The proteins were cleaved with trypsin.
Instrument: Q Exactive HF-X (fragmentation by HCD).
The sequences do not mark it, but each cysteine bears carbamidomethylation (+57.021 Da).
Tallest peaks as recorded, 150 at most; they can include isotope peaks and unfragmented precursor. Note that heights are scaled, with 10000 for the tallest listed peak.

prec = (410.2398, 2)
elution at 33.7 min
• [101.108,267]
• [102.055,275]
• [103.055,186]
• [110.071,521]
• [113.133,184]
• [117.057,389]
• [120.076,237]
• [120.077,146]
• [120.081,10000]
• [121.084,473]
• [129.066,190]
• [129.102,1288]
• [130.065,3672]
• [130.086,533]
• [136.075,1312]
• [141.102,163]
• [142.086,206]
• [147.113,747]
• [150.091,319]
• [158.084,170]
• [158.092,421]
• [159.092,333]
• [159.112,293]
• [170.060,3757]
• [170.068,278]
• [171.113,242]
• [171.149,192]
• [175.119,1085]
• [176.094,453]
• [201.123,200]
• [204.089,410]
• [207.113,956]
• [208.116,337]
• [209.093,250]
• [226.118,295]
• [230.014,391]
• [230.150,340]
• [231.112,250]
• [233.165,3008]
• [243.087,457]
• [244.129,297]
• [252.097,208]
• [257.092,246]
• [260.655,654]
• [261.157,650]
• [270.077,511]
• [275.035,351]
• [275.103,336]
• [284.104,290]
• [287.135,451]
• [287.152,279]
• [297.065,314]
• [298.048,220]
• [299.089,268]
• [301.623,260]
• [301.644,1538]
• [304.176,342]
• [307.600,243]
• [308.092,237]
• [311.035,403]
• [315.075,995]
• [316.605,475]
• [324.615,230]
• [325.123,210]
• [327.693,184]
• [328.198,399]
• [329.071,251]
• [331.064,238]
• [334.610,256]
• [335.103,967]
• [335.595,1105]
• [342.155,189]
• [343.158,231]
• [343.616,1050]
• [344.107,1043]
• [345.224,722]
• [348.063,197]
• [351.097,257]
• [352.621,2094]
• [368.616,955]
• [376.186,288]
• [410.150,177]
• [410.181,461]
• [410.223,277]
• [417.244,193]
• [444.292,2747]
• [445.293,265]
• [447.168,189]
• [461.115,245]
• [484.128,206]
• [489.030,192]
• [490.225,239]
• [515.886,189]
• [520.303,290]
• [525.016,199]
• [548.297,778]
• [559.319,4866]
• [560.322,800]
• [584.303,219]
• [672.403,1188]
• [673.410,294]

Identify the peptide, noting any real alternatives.
FLDVGIR (fairly confident, 95%)

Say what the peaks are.
175.12 [y1+], 345.22 [y3+], 444.29 [y4+], 559.32 [y5+], 672.40 [y6+], 376.19 [b3+], 158.09 [y1-NH3+], 328.20 [y3-NH3+], 233.17 [a2+], 120.08 [imm F], 121.08 [imm F isotope], 445.29 [y4+ isotope], 560.32 [y5+ isotope], 673.41 [y6+ isotope]

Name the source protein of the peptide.
Complement factor B (cfb.L, Q91900), residues 384 to 390 (shared; other genes: 4).

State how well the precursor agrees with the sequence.
0.0 ppm, based on a calculated m/z of 410.2398.